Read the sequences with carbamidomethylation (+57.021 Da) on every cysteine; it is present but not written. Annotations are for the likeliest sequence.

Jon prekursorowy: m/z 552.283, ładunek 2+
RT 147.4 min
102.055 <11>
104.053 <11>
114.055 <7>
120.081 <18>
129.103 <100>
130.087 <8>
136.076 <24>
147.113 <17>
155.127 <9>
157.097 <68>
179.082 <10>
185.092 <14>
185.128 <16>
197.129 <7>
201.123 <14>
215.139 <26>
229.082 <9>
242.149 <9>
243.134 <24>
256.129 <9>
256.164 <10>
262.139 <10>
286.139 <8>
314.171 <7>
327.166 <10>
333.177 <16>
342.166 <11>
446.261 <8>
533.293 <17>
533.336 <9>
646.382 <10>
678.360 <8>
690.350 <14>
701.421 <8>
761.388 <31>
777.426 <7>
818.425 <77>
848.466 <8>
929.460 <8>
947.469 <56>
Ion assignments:
147.113  y1
262.139  y2
333.177  y3
446.261  y4
533.293  y5
646.382  y6
818.425  y8
947.469  y9
157.097  b1
286.139  b2
130.087  y1-NH3
929.460  y9-H2O
129.103  a1
185.128  internal LA
201.123  internal LS
102.055  E immonium
Ranking:
1) (+43.01)-LEGDLSLADK (prob. 0.99)
Modifications: carbamylation on the N-terminus
Molecular formula: C46H78N12O19
Calculated mass: 1102.5506 Da
Explained intensity: 60%
Protein match: Protein AHNAK2 (AHNAK2, Q8IVF2)
Observed mass: 1102.551 Da

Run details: The sample material stems from Homo sapiens. Sample details: material: cells; strain: 143B.TK- and its rho0 derivative (mixed); method: SILAC labelling, Q Exactive; silac mix: rho0 cells versus parental 143B.TK- cells. Protein digestion was performed with trypsin. MS2 fragmentation method: HCD.